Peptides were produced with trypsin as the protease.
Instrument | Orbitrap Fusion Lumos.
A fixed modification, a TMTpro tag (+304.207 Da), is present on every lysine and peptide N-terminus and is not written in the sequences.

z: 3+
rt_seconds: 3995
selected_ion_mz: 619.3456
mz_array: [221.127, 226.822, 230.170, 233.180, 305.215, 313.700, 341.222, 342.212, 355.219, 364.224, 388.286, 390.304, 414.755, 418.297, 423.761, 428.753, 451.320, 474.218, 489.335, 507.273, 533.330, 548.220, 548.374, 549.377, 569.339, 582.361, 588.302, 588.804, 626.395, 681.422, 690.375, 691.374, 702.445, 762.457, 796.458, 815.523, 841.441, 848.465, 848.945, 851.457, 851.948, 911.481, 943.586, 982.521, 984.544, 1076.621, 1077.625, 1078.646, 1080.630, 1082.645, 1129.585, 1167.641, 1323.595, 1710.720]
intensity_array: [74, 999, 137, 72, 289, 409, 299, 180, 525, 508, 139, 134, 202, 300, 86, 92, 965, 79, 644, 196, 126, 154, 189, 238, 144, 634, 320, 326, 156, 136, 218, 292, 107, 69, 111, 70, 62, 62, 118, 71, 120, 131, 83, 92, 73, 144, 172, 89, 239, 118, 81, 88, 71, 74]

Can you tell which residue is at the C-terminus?
Lysine (K).

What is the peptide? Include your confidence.
1. IAHTFAN[Deamidated]DVMK (99%)

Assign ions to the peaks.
{"305.215": "intact tag", "313.700": "b3++", "341.222": "y3++", "355.219": "b4-H2O++", "364.224": "b4++", "390.304": "a1", "418.297": "b1", "428.753": "b5-H2O++", "451.320": "y1", "489.335": "b2", "582.361": "y2", "588.302": "b8++", "588.804": "b8++ isotope", "626.395": "b3", "681.422": "y3", "796.458": "y4", "911.481": "y5", "982.521": "y6", "1129.585": "y7"}

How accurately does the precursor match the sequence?
The deviation from the calculated m/z of 619.3459 is -0.5 ppm.

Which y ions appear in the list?
y1, y2, y3, y4, y5, y6 and y7.

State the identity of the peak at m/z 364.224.
At m/z 364.224 the ion is b4++, which denotes the first 4 residues (IAHT), charge 2+.

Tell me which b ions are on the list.
b1, b2, b3, b4 and b8.